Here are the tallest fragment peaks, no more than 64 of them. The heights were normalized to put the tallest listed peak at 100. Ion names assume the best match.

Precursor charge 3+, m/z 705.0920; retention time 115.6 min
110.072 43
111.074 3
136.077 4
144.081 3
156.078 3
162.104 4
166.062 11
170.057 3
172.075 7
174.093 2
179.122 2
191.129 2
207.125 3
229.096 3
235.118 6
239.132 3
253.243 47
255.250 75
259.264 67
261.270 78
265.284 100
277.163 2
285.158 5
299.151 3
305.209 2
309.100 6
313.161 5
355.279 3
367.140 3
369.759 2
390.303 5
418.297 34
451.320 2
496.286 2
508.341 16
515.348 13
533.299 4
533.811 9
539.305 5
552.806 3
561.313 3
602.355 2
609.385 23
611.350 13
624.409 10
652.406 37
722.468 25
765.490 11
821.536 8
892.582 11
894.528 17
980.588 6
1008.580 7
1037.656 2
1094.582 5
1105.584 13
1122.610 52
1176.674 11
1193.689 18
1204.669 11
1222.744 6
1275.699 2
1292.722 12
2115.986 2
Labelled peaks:
ion	m/z
y1 +K(+304.21)	451.320
y2 +G	508.341
y3 +T	609.385
y4 +L	722.468
y5 +V	821.536
y6 +A	892.582
b1 +(+304.21)-L	418.297
b2 +P	515.348
b3 +H	652.406
b4 +I	765.490
b5 +E	894.528
b6 +N	1008.580
b7++ +G	533.299
b8 +G	1122.610
b9++ +V	611.350
b10 +A	1292.722
b6-NH3++	496.286
b8-NH3	1105.584
b8-H2O++	552.806
b9-NH3	1204.669
b10-NH3	1275.699
a1	390.303
a3	624.409
int(PH-CO)	207.125
int(PH)	235.118
immonium H	110.072
immonium H M+1	111.074
Peptide matches: {"(+304.21)-LPHIENGGVAVLTGK(+304.21)": 0.99}
PTMs: a TMTpro tag on the N-terminus and a TMTpro tag on K15; Molecular formula: C83[13C]14H163N21[15N]4O26; Theoretical neutral mass: 2112.2552 Da; Explained intensity: 43%; Backbone bonds with an ion: 14 of 14; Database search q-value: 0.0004; Order taken from the database: none

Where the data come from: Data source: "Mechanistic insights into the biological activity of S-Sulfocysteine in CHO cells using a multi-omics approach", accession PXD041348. The sample originates from Cricetulus griseus. Experimental condition: run type: fraction series; strain: CHO-K1 GS; material: cells; extract: tryptic peptides, high pH reversed-phase fraction; fraction: fraction 4. The digestion used trypsin. Note that the instrument was timsTOF Pro.